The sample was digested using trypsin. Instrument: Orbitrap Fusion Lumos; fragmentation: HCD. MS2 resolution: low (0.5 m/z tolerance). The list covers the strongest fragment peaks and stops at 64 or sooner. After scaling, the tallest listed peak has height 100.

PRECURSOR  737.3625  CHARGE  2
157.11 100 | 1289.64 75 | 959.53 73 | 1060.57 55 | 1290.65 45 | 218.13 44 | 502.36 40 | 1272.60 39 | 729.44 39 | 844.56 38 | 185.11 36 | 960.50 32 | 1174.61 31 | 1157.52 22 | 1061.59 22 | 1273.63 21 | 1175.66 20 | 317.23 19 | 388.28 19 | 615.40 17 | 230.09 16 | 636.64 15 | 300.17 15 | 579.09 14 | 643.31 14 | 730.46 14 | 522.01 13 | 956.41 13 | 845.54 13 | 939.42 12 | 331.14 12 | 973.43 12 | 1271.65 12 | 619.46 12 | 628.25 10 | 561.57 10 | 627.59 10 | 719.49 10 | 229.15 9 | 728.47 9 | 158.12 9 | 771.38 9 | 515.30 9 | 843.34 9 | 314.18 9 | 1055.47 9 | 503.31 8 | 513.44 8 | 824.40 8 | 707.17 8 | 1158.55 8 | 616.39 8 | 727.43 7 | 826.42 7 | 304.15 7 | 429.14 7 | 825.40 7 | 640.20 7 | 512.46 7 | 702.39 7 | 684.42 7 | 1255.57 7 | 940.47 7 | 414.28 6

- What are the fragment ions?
  218.13: y2 +AK
317.23: y3 +V
388.28: y4 +A
502.36: y5 +N
615.40: y6 +L
729.44: y7 +N
844.56: y8 +D
959.53: y9 +D
1060.57: y10 +T
1174.61: y11 +N
1289.64: y12 +D
185.11: b2 +AI
300.17: b3 +D
414.28: b4 +N
515.30: b5 +T
1157.52: b11
826.42: y8-H2O
1271.65: y12-H2O
1272.60: y12-NH3
727.43: b7-H2O
157.11: a2
728.47: prec-H2O(2+)
503.31: y5+i
616.39: y6+i
730.46: y7+i
845.54: y8+i
960.50: y9+i
1061.59: y10+i
1158.55: b11+i
1175.66: y11+i
1273.63: y12-NH3+i
1290.65: y12+i

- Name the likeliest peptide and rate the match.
  AIDNTDDNLNAVAK
Reliability: 99%

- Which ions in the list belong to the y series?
  y2, y3, y4, y5, y6, y7, y8, y9, y10, y11 and y12.

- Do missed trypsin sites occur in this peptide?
  Zero missed sites.

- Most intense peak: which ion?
  The ion a2 gives the peak at m/z 157.11; it corresponds to the first 2 residues (AI), charge 1+, minus CO.